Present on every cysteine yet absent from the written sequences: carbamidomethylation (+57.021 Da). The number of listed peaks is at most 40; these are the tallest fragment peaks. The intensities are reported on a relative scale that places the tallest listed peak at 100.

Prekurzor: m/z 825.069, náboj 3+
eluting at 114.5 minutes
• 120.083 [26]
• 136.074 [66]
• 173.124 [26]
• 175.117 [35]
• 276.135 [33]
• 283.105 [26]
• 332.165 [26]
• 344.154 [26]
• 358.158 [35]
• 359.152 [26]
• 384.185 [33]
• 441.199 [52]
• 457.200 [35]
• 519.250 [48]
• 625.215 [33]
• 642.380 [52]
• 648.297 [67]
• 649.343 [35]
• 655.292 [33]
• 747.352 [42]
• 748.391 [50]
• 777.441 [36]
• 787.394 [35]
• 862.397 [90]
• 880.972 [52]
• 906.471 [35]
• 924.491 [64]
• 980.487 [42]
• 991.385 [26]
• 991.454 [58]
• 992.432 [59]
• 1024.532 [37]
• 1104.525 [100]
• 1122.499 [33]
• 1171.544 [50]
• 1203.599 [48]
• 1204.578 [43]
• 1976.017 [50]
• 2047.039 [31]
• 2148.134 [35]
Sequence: EAEEDSLVNLAVVIEDVESQER (prob. 90%)
Modifications: none | Chemical formula: C103H169N27O43 | Theoretical neutral mass: 2472.1868 Da | Bonds covered: 8 of 21 | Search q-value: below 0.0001 | Observed mass: 2472.185 Da
Explained peaks: 175.117 (y1), 519.250 (y4), 648.297 (y5), 747.352 (y6), 862.397 (y7), 1104.525 (y9), 1171.544 (b11), 1203.599 (y10)

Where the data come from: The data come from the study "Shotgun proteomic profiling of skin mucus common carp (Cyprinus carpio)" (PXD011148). The sample derives from Cyprinus carpio. Sample conditions: material: skin mucus; treatment: Ichthyophthirius multifiliis exposure by cohabitation; time: 1 day post-exposure; group: exposed 1 day. The protease used was trypsin. Tandem mass spectra were obtained on TripleTOF 5600.